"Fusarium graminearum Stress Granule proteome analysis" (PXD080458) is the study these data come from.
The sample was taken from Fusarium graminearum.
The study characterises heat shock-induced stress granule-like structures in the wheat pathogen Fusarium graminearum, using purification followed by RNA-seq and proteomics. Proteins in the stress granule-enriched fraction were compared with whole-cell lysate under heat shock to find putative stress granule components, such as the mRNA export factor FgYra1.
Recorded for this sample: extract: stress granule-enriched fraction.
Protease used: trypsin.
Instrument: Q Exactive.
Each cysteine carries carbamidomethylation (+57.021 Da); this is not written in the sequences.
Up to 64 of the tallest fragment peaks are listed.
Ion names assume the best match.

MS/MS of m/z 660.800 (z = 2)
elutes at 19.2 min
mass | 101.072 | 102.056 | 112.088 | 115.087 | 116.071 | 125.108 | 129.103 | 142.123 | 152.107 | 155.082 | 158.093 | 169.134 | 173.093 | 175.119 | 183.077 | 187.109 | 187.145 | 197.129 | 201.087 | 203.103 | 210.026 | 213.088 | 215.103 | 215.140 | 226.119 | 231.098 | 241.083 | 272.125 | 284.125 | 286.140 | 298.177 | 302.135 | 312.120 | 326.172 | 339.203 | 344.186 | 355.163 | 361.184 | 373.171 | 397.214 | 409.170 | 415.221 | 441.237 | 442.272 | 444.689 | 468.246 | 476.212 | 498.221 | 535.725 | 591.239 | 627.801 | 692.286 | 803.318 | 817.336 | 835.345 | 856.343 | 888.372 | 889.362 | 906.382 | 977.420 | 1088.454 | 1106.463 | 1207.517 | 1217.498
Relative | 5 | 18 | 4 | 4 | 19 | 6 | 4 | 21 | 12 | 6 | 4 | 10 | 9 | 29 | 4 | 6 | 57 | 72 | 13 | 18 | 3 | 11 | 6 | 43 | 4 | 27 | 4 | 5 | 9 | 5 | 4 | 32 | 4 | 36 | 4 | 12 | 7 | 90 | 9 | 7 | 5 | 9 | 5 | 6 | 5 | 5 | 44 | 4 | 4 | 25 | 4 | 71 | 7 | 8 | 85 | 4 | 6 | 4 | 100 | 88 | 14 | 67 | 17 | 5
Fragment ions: 175.119 is y1, 361.184 is y3, 476.212 is y4, 591.239 is y5, 692.286 is y6, 835.345 is y7, 906.382 is y8, 977.420 is y9, 1106.463 is y10, 1207.517 is y11, 215.140 is b2, 344.186 is b3, 415.221 is b4, 158.093 is y1-NH3, 817.336 is y7-H2O, 409.170 is y7-H2O^2, 888.372 is y8-H2O, 889.362 is y8-NH3, 444.689 is y8-H2O^2, 1088.454 is y10-H2O, 197.129 is b2-H2O, 326.172 is b3-H2O, 397.214 is b4-H2O, 468.246 is b5-H2O, 187.145 is a2, 173.093 is internal-EA-CO, 183.077 is internal-EA-H2O, 187.109 is internal-AE[Methyl]-CO, 201.087 is internal-EA, 203.103 is internal-TE-CO, 213.088 is internal-TE-H2O, 215.103 is internal-AE[Methyl], 231.098 is internal-TE, 272.125 is internal-EAA, 284.125 is internal-TEA-H2O, 286.140 is internal-AAE[Methyl], 302.135 is internal-TEA, 373.171 is internal-TEAA, 102.056 is imm. E, 112.088 is imm. R-NH3
ID: LTEAAE[Methyl]TDDGER
P(correct): 0.90
Could also be: nothing close
Source protein: Large ribosomal subunit protein uL18 C-terminal eukaryotes domain-containing protein (FUG_LOCUS178998, A0A2H3GVD0); Location: 130-141; Precursor neutral mass: 1319.585 Da